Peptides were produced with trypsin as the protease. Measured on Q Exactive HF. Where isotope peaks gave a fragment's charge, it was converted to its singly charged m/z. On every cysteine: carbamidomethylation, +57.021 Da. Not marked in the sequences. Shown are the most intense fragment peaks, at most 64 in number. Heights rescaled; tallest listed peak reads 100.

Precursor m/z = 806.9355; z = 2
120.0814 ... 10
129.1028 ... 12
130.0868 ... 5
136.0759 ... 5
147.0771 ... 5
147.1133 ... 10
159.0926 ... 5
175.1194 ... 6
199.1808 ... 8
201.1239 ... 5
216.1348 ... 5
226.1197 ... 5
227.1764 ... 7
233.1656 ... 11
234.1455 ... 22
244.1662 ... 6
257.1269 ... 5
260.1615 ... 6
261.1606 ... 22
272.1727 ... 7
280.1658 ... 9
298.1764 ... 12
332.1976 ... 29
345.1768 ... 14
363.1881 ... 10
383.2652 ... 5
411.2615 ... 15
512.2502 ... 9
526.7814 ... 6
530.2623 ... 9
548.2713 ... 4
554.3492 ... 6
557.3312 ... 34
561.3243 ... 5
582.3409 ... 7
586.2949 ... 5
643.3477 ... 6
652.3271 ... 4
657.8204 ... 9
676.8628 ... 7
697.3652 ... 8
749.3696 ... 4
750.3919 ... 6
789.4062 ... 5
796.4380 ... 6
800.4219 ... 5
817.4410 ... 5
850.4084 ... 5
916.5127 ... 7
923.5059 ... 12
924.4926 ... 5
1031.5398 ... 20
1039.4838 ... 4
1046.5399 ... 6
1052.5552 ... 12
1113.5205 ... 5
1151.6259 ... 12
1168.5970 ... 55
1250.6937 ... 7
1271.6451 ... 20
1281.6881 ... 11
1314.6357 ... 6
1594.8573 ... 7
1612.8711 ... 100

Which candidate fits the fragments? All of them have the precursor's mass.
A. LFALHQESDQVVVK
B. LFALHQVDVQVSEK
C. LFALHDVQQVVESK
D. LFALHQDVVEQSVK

Option: C; peptide: LFALHDVQQVVESK. b and y ions with a match: 9 for A, 13 for B, 21 for C and 10 for D.

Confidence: confident, 99%
Labelled peaks: precursor+ = 1612.8711 | y10+ = 1168.5970 | b3+ = 332.1976 | b2+ = 261.1606 | y2+ = 234.1455 | y9+ = 1031.5398 | y3-H2O+ = 345.1768 | y1-H2O+ = 129.1028 | b9+ = 1052.5552 | b10+ = 1151.6259 | a2+ = 233.1656 | y11+ = 1281.6881 | y3+ = 363.1881 | y1+ = 147.1133 | imm F = 120.0814 | b6+ = 697.3652 | y8+ = 916.5127 | b11+ = 1250.6937 | b5+ = 582.3409 | y12++ = 676.8628 | b7+ = 796.4380 | b9++ = 526.7814 | y13++ = 750.3919 | a5+ = 554.3492 | y7+ = 817.4410 | y5+ = 561.3243 | y1-NH3+ = 130.0868 | b8+ = 924.4926 | y2-H2O+ = 216.1348 | y7-NH3+ = 800.4219 | QQ internal = 257.1269